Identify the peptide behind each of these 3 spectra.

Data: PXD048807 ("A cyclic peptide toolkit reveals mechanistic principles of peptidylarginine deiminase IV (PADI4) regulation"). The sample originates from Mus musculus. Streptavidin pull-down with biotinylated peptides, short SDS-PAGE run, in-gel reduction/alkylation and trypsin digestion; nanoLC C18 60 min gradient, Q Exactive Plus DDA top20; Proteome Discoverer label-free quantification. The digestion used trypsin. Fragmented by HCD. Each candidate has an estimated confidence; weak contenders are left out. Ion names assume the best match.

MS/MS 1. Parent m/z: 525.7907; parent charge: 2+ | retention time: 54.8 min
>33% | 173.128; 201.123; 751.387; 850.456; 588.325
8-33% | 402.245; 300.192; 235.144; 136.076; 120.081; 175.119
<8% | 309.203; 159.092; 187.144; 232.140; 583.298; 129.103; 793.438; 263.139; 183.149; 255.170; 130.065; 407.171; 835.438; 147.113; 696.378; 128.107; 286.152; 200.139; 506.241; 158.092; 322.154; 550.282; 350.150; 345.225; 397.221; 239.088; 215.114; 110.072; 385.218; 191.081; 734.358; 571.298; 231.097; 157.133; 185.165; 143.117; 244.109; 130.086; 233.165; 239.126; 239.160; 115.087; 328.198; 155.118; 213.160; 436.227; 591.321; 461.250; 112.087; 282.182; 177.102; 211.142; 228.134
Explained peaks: {"y1 +R": 175.12, "y2 +G": 232.14, "y3 +I": 345.23, "y4 +G": 402.25, "y5 +W": 588.33, "y6 +Y": 751.39, "y7 +V": 850.46, "b2 +SI": 201.12, "b3 +V": 300.19, "y1-NH3": 158.09, "y2-NH3": 215.11, "y3-NH3": 328.20, "y4-NH3": 385.22, "y5-NH3": 571.30, "y5-NH3++": 286.15, "y6-NH3": 734.36, "b3-H2O": 282.18, "a2": 173.13, "internal IV-CO": 185.17, "internal IV": 213.16, "internal GIG": 228.13, "internal VY-CO": 235.14, "internal WG": 244.11, "internal VY": 263.14, "internal YW-CO": 322.15, "internal YW": 350.15, "internal YWG": 407.17, "internal VYWG": 506.24, "imm. R-NH3": 112.09, "imm. Y": 136.08, "imm. W": 159.09}
Top hit: SIVYWGIGR (99%)
Mods: none; Chemical formula: C50H75N13O12; Mass error: +1.0 ppm; Intensity explained: 83%

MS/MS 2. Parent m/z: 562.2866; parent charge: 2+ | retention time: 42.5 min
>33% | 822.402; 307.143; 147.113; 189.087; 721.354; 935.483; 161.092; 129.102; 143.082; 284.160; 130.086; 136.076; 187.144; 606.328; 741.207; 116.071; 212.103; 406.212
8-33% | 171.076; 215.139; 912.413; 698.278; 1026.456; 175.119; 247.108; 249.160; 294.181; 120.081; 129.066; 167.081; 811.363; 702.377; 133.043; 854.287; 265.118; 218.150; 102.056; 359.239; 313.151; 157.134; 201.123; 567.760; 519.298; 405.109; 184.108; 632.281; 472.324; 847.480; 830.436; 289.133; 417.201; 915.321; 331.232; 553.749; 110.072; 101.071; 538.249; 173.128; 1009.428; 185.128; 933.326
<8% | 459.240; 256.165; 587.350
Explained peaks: {"y1 +K": 147.11, "y2 +C(cam)": 307.14, "y3 +V": 406.21, "y4 +L": 519.30, "y5 +S": 606.33, "y6 +D": 721.35, "y7 +T": 822.40, "y8 +L": 935.48, "b2 +ST": 189.09, "y1-H2O": 129.10, "y1-NH3": 130.09, "y2-H2O": 289.13, "y8-H2O++": 459.24, "b2-H2O": 171.08, "b3-H2O": 284.16, "a2": 161.09, "internal SL-CO": 173.13, "internal TL-CO": 187.14, "internal SL": 201.12, "internal TL": 215.14, "internal LTDS": 417.20, "imm. C(cam)": 133.04}
Top hit: STLTDSLVC(cam)K (99%)
Mods: carbamidomethylation on C9; Chemical formula: C46H82N12O18S; Mass error: -0.4 ppm; Intensity explained: 55%

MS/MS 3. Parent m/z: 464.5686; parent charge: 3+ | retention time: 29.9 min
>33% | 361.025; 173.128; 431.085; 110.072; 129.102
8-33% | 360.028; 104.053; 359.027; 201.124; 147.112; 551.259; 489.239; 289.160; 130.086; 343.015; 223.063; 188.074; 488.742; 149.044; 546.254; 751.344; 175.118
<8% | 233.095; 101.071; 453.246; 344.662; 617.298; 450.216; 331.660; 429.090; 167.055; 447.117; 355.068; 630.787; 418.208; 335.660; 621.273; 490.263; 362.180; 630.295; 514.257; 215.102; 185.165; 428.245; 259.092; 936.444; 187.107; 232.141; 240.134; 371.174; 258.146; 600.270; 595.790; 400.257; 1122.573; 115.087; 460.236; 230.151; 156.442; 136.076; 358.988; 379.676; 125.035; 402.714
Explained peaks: {"y1 +R": 175.12, "y2 +G": 232.14, "y3 +G": 289.16, "y4 +E": 418.21, "y5 +A": 489.24, "y6 +Q": 617.30, "y10++": 546.25, "b4": 400.26, "b5++ +D": 258.15, "b6++ +M(ox)": 331.66, "y6-NH3": 600.27, "y10-CH4SO++": 514.26, "imm. Q": 101.07, "imm. M": 104.05}
Top hit: KATVDM(ox)LQAEGGR (90%)
Mods: oxidation on M6; Chemical formula: C56H98N18O21S; Mass error: -2.5 ppm; Intensity explained: 16%